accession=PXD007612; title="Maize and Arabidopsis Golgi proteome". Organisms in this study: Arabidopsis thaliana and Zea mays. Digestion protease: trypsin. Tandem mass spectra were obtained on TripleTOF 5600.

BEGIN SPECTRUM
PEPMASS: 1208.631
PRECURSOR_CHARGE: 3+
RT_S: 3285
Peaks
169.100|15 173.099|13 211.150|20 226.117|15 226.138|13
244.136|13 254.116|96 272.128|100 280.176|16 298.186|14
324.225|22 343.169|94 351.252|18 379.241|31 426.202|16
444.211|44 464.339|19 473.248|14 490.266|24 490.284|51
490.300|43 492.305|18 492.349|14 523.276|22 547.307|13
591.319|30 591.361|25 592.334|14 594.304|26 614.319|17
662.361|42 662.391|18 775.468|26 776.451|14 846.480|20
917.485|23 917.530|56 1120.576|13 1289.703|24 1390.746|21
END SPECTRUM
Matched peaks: internal PA 169.100 | a2+ 173.099 | internal PL 211.150 | a3+ 244.136 | b3-H2O+ 254.116 | b3+ 272.128 | b4+ 343.169 | internal PAPL 379.241 | b5-H2O+ 426.202 | b5+ 444.211 | y4-NH3+ 473.248 | y4+ 490.284 | y5+ 591.319 | b7-H2O+ 594.304 | y6+ 662.361 | y7+ 775.468 | y8+ 846.480 | y9+ 917.530 | y13+ 1289.703 | y14+ 1390.746
Candidate sequences:
* [+42.0106]-ASAATPAPLLPVTSTAAGGGSAPSSATGLSDAALATPAFR, 90%
Modifications: acetylation on the N-terminus
Elemental formula: C157H255N43O55
Calculated mass: 3622.8479 Da
Share of listed intensity explained: 67%
Backbone bonds with an ion: 11 of 39
Protein: PRA1 family protein (PRA1B4_2, A0A3L6FLD5)
Neutral mass: 3622.871 Da
Order taken from the database: A1-A3, P6-A26, G28-D31, P37-R40